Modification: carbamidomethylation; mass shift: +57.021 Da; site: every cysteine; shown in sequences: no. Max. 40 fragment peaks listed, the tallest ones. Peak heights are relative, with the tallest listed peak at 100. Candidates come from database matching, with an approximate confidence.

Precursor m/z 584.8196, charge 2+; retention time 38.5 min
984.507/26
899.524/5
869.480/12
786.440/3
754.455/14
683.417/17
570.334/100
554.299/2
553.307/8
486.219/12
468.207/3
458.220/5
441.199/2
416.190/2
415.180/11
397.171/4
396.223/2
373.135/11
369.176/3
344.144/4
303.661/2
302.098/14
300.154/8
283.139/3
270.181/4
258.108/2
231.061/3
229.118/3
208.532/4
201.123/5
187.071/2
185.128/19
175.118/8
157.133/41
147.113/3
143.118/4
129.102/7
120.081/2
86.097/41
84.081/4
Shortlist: {"ALDDAIPANLR": "99%"}
PTMs: none; Mass error: -0.1 ppm; Matched intensity: 86%; Cleavages seen: 6 of 10; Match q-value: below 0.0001; Precursor neutral mass: 1167.625 Da; Stretches of unproven order: A1-L2, P7-L10
Fragment annotation: 570.334 [y5] | 157.133 [a2] | 86.097 [imm(L/I)] | 984.507 [y9] | 185.128 [b2] | 683.417 [y6] | 302.098 [internal-DDA] | 754.455 [y7] | 869.480 [y8] | 486.219 [b5] | 415.180 [b4] | 300.154 [b3] | 175.118 [y1] | 553.307 [y5-NH3] | 201.123 [internal-LD-CO] | 458.220 [a5] | 344.144 [internal-LDD] | 397.171 [b4-H2O] | 229.118 [internal-LD] | 231.061 [internal-DD] | 283.139 [internal-PAN] | 468.207 [b5-H2O] | 187.071 [internal-DA] | 396.223 [internal-IPAN]

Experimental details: The sample originates from Burkholderia sp. H5.7(2011). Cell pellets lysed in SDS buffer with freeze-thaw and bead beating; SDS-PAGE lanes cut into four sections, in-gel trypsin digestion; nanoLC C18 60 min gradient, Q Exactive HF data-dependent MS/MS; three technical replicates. Sample conditions: strain: SRS-46; genome: SAMN08567954; material: cells; treatment: untreated (no uranium); dose: 0 µM uranium; time: 1 day; medium: 4 M medium with 0.04% yeast extract. The enzyme used for digestion was trypsin.